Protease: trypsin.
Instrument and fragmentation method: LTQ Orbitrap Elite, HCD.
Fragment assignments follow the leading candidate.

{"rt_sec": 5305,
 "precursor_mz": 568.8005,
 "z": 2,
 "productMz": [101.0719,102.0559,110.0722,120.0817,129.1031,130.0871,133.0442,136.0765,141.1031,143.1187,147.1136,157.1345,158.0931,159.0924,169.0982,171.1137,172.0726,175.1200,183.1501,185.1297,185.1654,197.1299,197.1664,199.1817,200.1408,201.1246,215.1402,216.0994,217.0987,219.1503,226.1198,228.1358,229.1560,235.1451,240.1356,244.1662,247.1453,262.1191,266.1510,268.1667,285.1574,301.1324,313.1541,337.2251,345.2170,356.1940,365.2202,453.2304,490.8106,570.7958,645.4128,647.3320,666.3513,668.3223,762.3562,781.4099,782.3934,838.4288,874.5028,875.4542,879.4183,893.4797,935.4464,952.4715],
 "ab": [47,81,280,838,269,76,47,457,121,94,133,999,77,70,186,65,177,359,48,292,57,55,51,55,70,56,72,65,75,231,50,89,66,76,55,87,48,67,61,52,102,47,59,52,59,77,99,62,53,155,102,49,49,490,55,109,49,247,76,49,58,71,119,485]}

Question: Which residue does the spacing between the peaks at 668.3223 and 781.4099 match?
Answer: A difference of 113.0876 is observed; it matches leucine or isoleucine (L/I), residue mass 113.0841.

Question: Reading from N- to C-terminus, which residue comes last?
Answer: R = arginine.

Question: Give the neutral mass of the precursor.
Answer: Take the m/z, subtract 1.00728, multiply what remains by 2, and you get 1135.586 Da.

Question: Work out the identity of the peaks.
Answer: {"y1+": 175.1200, "y3+": 453.2304, "y5+": 668.3223, "y6+": 781.4099, "y7+": 838.4288, "y8+": 952.4715, "b2+": 185.1297, "b4+": 356.1940, "y1-NH3+": 158.0931, "y8-NH3+": 935.4464, "a2+": 157.1345, "int GI-CO": 143.1187, "int GI": 171.1137, "int NG": 172.0726, "int IT-H2O": 197.1299, "int IN-CO": 200.1408, "int IT": 215.1402, "int TN": 216.0994, "int IN": 228.1358, "int NF": 262.1191, "int ING": 285.1574, "imm. F": 120.0817}

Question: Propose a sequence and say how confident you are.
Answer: AINGITNFMR (near certain)

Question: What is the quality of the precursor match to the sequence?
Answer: The calculated m/z is 568.7977, so the error is +5.0 ppm.

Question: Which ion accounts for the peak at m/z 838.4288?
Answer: The peak at m/z 838.4288 is the ion y7+, which here means the last 7 residues (GITNFMR), charge 1+.

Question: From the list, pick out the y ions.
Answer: y1, y3, y5, y6, y7 and y8.

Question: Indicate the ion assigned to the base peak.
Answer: The ion observed at m/z 157.1345 is a2+. It represents the first 2 residues (AI), charge 1+, minus CO.